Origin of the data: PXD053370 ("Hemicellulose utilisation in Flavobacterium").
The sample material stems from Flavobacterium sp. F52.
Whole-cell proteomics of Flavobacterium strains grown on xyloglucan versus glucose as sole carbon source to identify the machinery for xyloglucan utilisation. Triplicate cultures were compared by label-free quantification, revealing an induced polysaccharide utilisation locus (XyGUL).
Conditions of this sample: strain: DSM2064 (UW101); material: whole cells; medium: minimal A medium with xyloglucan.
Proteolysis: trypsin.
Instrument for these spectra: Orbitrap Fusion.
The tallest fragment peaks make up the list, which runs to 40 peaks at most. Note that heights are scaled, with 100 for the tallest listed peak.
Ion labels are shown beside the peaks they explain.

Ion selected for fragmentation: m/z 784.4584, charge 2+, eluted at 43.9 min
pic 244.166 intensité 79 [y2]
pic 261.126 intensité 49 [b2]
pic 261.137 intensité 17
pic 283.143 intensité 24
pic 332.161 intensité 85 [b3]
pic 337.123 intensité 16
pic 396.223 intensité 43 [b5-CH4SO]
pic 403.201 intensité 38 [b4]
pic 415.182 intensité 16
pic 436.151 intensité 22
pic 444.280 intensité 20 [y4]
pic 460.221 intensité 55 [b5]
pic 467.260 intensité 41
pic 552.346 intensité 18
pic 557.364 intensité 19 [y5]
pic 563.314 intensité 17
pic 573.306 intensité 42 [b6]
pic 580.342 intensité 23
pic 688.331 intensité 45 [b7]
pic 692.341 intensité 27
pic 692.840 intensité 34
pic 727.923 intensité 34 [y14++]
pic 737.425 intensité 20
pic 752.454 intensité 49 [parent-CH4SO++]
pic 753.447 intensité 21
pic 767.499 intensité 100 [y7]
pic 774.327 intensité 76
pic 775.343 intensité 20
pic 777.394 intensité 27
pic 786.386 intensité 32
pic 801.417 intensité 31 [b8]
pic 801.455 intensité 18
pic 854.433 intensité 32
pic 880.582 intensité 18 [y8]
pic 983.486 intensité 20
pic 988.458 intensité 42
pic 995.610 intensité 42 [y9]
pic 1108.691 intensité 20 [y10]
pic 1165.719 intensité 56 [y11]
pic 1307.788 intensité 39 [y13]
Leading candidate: IM[Oxidation]AAGLDIPLLSIPK - almost certain
Modified residues: oxidation on M2
Calculated mass: 1566.9055 Da
Precursor error: -2.1 ppm
Share of listed intensity explained: 61%
Bonds covered: 11 of 14
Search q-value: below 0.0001